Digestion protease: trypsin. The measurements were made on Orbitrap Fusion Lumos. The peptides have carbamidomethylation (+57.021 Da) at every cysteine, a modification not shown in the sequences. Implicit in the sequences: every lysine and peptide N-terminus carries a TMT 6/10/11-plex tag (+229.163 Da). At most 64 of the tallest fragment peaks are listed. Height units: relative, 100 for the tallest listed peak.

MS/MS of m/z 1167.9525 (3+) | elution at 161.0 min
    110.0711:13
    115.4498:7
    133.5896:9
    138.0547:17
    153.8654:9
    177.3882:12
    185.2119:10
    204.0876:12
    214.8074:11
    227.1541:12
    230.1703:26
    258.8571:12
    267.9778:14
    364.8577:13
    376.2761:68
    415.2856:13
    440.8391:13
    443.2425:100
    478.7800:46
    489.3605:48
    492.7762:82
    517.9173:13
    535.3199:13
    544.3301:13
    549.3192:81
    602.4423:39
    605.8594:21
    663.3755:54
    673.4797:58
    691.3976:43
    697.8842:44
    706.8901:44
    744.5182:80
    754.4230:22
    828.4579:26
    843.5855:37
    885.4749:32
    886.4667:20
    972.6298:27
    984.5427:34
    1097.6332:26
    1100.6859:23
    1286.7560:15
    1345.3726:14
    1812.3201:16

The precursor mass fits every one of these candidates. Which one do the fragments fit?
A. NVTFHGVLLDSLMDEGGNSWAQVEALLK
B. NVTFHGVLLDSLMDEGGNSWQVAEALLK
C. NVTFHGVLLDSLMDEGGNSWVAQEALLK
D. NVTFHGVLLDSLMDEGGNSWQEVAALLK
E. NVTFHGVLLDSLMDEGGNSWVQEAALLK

NVTFHGVLLDSLMDEGGNSWQEVAALLK, choice D.

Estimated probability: 0.99
Peak labels:
mz,ion
376.2761,y1
489.3605,y2
602.4423,y3
673.4797,y4
744.5182,y5
843.5855,y6
972.6298,y7
1100.6859,y8
1286.7560,y9
544.3301,b3
691.3976,b4
828.4579,b5
885.4749,b6
443.2425,b6++
984.5427,b7
492.7762,b7++
1097.6332,b8
549.3192,b8++
605.8594,b9++
663.3755,b10++
706.8901,b11++
886.4667,b14++
697.8842,b11-H2O++
754.4230,b12-H2O++
415.2856,a2
110.0711,Imm-H
230.1703,whole tag